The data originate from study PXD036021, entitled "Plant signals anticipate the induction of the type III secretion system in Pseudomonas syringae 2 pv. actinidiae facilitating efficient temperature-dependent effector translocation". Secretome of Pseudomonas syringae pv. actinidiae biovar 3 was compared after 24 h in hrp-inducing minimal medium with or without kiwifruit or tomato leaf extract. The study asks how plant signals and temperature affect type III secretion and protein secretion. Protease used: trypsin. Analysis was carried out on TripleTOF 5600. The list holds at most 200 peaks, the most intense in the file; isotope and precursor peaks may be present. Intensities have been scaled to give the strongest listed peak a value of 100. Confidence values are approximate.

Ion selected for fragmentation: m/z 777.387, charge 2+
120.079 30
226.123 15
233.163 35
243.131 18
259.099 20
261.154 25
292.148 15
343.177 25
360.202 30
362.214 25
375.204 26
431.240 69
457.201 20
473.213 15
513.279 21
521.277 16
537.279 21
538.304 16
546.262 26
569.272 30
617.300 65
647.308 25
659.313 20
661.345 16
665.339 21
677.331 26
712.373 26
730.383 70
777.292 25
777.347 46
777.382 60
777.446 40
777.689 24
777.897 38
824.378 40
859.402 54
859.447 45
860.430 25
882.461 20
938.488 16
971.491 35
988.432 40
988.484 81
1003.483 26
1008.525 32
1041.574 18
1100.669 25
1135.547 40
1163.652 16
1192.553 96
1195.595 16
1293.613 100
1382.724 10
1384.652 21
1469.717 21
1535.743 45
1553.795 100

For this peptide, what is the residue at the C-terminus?
Arginine (R)

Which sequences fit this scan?
LFTGFEELADAANR
P(correct): 99%

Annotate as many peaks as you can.
y12 1293.613
y11 1192.553
y9 988.484
y7 730.383
y4 431.240
y6 617.300
prec^2 777.382
b7 824.378
y10 1135.547
a2 233.163
b9 1008.525
y3 360.202
Imm-F 120.079
y5 546.262
b6-18 677.331
y7-18 712.373
y12^2 647.308
y3-17 343.177
b3 362.214

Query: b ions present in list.
b3, b7 and b9.